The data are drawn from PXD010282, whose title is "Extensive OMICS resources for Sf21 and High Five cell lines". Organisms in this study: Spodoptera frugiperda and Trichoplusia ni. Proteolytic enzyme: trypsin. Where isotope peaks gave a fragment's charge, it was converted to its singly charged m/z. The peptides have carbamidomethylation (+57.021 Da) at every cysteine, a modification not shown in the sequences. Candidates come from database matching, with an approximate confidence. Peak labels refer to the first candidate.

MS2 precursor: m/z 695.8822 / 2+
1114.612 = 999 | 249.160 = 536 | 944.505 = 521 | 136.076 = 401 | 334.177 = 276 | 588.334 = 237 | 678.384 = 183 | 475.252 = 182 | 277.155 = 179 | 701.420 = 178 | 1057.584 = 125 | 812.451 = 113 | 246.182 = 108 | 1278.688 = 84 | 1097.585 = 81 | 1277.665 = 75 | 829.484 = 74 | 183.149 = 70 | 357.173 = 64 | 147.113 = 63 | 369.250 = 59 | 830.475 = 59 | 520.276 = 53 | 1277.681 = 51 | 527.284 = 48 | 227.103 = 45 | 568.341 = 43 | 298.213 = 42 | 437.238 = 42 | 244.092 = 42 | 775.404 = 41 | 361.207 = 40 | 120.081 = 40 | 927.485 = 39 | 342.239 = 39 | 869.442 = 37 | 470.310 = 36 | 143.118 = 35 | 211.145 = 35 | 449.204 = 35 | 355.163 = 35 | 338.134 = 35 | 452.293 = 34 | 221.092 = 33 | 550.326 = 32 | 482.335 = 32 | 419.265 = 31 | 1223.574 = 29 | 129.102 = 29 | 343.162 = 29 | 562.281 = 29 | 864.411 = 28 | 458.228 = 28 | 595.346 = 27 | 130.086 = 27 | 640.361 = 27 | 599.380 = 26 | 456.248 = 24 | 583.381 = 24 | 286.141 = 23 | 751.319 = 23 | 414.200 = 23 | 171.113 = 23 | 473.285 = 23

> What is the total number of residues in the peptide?
12 amino acid residues.

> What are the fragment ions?
y(1) (147.113) | y(2) (246.182) | y(3) (361.207) | y(4) (475.252) | y(5) (588.334) | y(6) (701.420) | y(7) (829.484) | y(8) (944.505) | y(9) (1057.584) | y(10) (1114.612) | y(11) (1277.681) | b(2) (277.155) | b(3) (334.177) | y(1)-H2O (129.102) | y(1)-NH3 (130.086) | y(4)-NH3 (458.228) | y(7)-NH3 (812.451) | y(8)-NH3 (927.485) | y(10)-NH3 (1097.585) | a(2) (249.160) | internal-GL-CO (143.118) | internal-GL (171.113) | internal-YG (221.092) | internal-DQ (244.092) | internal-GLD (286.141) | internal-LND (343.162) | internal-GLDQ (414.200) | internal-YGLD (449.204) | internal-LLND (456.248) | Y immonium (136.076)

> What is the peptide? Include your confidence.
LYGLDQLLNDVK (confident)

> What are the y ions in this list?
y1, y2, y3, y4, y5, y6, y7, y8, y9, y10 and y11.